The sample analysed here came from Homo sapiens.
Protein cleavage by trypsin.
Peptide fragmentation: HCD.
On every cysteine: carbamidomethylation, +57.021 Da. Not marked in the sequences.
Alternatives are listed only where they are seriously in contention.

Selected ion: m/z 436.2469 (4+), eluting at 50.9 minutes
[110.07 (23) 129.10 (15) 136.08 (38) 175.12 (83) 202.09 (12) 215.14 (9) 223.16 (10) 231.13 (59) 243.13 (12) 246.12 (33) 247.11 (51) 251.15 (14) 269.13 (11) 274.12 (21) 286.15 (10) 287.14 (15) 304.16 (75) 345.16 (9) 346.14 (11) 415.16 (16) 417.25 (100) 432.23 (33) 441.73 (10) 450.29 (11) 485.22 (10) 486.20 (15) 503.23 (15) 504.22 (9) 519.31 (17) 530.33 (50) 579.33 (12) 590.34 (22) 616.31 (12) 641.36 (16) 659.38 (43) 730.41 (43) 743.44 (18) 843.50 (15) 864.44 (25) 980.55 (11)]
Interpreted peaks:
175.12  y1
304.16  y2
417.25  y3
530.33  y4
659.38  y5
730.41  y6
843.50  y7
980.55  y8
286.15  y2-H2O
287.14  y2-NH3
641.36  y5-H2O
274.12  b2-H2O
345.16  b3-H2O
346.14  b3-NH3
503.23  b5-H2O
616.31  b6-H2O
441.73  b8-NH3^2+
215.14  internal EI-CO
223.16  internal HI-CO
243.13  internal EI
251.15  internal HI
450.29  internal ALKH
110.07  imm(H)
136.08  imm(Y)
Top candidate: QYASALKHIAEIIER (secure)
Modified residues: none
Error: +3.6 ppm
Matched intensity: 65%
Bond coverage: 8 of 14
Precursor neutral mass: 1740.958 Da
Order not fixed by the main ion series: Q1-K7